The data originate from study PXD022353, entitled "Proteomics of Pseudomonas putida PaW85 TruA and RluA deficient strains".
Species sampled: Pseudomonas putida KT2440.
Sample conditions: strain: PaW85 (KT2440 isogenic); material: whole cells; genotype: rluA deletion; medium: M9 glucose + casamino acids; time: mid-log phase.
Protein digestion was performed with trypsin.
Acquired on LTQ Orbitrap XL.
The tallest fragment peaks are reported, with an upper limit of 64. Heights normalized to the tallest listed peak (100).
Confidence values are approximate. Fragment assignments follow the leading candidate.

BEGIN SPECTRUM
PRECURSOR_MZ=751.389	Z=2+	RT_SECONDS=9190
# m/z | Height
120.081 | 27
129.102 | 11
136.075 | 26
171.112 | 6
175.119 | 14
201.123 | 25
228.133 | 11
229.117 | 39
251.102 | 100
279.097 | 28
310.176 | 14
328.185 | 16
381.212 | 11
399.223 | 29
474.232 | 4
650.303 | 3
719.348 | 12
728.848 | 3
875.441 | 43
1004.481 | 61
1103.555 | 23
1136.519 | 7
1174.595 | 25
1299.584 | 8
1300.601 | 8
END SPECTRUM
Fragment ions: y1 175.119; y6 719.348; y8 875.441; y9 1004.481; y10 1103.555; y11 1174.595; b2 229.117; b3 328.185; b4 399.223; b3-H2O 310.176; b4-H2O 381.212; a2 201.123; int(VA) 171.112; int(VQ) 228.133
Candidates:
1) EVVAVEGVQAMVDR | 99%
Formula: C63H108N18O22S
Calculated mass: 1500.7606 Da
Bonds covered: 7 of 13
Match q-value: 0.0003
From protein: 23S rRNA (uracil(1939)-C(5))-methyltransferase RlmD (rlmD, Q88MB9)
Position in protein: 330-343